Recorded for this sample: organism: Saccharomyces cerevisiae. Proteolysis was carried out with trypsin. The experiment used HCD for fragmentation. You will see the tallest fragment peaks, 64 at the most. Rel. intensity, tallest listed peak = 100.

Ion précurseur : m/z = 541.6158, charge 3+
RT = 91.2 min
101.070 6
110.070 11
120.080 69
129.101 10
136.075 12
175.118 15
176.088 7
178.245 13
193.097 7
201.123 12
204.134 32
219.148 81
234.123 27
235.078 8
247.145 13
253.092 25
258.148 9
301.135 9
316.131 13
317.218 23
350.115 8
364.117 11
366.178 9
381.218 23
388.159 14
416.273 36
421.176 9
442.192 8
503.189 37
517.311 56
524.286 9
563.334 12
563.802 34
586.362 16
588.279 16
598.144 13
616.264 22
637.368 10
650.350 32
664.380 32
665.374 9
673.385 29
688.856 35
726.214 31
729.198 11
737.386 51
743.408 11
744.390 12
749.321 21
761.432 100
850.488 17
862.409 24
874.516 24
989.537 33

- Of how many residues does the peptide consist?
  Length: 13 residues.

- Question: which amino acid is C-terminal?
  Arginine, i.e. R.

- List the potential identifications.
  FVSYHDLPFTLQR
Confidence in the match: 0.99

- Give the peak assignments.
  101.07  imm(Q)
110.07  imm(H)
120.08  imm(F)
136.08  imm(Y)
175.12  y1
219.15  a2
247.15  b2
253.09  int HD
366.18  int HDL
381.22  y6^2
388.16  int SYH
503.19  int SYHD
517.31  y4
563.80  y9^2
664.38  y5
688.86  y11^2
743.41  y6-18
749.32  b6
761.43  y6
862.41  b7
874.52  y7
989.54  y8

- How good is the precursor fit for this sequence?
  Calculated m/z 541.6157 implies an error of +0.2 ppm.

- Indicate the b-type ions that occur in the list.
  b2, b6 and b7.